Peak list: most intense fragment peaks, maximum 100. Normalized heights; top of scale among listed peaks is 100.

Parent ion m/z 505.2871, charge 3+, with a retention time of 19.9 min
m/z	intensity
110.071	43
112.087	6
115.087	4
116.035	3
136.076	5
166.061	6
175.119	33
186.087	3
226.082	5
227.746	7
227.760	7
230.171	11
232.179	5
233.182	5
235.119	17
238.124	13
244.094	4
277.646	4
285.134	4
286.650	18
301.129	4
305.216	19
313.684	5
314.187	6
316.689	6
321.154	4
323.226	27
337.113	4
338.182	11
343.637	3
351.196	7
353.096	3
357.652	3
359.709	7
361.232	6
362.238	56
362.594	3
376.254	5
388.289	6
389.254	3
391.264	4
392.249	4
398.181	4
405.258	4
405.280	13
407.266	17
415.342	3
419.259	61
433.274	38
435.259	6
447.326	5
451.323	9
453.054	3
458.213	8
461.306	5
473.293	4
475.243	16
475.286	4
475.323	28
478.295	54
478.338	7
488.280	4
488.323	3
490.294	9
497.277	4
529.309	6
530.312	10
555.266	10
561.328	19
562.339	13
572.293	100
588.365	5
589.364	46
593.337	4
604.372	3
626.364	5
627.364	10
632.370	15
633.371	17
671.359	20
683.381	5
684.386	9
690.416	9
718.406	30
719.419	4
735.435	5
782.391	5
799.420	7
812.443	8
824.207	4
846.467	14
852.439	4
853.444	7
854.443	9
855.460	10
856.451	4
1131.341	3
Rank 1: [TMTpro]-GAGAAAGAGPGSLPR
Confidence: secure, 99%
Modifications: a TMTpro tag on the N-terminus; Monoisotopic mass: 1512.8333 Da; Error: +4.1 ppm; Intensity explained: 21%; Cleavages seen: 9 of 14; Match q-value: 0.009; Protein match: Nephrocystin-3 (NPHP3, Q7Z494); Location: 48-62; Taxon: Homo sapiens; Neutral mass: 1512.839 Da; Order not fixed by the main ion series: A6-A8, G11-P14
Explained peaks: {"112.087": "imm. R-NH3", "175.119": "y1", "305.216": "whole tag", "313.684": "y6++", "362.238": "b1", "405.280": "a2", "433.274": "b2", "490.294": "b3", "529.309": "y5", "561.328": "b4", "604.372": "a5", "626.364": "y6", "632.370": "b5", "683.381": "y7"}

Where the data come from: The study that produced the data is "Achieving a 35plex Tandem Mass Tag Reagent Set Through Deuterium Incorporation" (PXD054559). The sample under study is from Homo sapiens. Proteolytic enzyme: trypsin. The technique used to fragment the peptides was HCD.